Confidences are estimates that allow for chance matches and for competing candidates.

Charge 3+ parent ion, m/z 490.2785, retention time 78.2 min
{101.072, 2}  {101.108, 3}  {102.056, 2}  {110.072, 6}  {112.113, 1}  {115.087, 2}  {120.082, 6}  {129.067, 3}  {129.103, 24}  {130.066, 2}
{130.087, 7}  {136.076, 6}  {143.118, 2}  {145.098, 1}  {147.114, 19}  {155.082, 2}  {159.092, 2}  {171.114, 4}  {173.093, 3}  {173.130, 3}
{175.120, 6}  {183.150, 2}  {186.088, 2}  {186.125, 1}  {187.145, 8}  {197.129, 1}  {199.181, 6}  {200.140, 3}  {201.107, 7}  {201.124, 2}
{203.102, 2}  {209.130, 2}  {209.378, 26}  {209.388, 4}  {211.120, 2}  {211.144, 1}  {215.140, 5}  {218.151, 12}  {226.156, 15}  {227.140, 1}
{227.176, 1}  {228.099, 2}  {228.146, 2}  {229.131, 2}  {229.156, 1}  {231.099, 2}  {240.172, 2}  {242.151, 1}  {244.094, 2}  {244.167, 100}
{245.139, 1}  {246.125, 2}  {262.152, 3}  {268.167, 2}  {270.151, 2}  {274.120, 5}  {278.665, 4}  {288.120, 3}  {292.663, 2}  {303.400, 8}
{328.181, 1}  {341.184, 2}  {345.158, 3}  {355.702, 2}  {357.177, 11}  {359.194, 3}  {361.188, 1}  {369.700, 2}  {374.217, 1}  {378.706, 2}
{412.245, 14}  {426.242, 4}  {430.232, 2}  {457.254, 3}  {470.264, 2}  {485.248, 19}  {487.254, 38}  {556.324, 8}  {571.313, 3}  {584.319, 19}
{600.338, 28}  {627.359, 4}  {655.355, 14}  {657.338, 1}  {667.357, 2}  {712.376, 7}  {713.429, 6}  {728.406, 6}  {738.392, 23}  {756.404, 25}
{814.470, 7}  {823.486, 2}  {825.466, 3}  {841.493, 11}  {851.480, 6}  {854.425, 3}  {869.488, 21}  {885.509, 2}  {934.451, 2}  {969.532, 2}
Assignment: AREQVATLIGADPK (99%)
Chemical formula: C63H109N19O21; Calculated mass: 1467.8045 Da; Mass error: +6.2 ppm; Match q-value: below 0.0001; Protein: Cysteine desulfurase, mitochondrial (Nfs1, Q9VKD3); Protein positions: 111-124; Organism: Drosophila melanogaster; Measured neutral mass: 1467.814 Da
Identified fragments:
* 244.17 = y2
* 487.25 = y5
* 600.34 = y6
* 756.40 = b7
* 129.10 = y1-H2O
* 738.39 = b7-H2O
* 869.49 = b8
* 584.32 = b5
* 147.11 = y1
* 485.25 = b4
* 226.16 = y2-H2O
* 655.36 = b6
* 841.49 = a8
* 357.18 = internal EQV
* 556.32 = a5
* 187.15 = internal TL-CO
* 814.47 = y8
* 130.09 = y1-NH3
* 851.48 = b8-H2O
* 713.43 = y7
* 199.18 = internal LI-CO
* 728.41 = a7
* 215.14 = internal TL
* 627.36 = a6
* 171.11 = internal VA
* 426.24 = b8-H2O++
* 173.09 = internal AT
* 101.11 = immonium K
* 457.25 = a4
* 359.19 = y3
* 129.07 = internal GA
* 155.08 = internal AT-H2O
* 430.23 = y4
* 244.09 = internal GAD
* 101.07 = immonium Q
* 292.66 = b5++
* 211.12 = b2-NH3
* 885.51 = y9
* 369.70 = b7-H2O++
* 378.71 = b7++
* 143.12 = internal VA-CO
* 341.18 = y3-H2O
* 102.06 = immonium E
* 228.15 = b2
* 227.18 = internal LI
* 197.13 = internal TL-H2O
* 227.14 = y2-NH3
* 242.15 = internal IGA
* 145.10 = internal AT-CO
* 328.18 = b6++

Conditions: Species sampled: Drosophila melanogaster. The digestion used trypsin. Method used for fragmentation: HCD.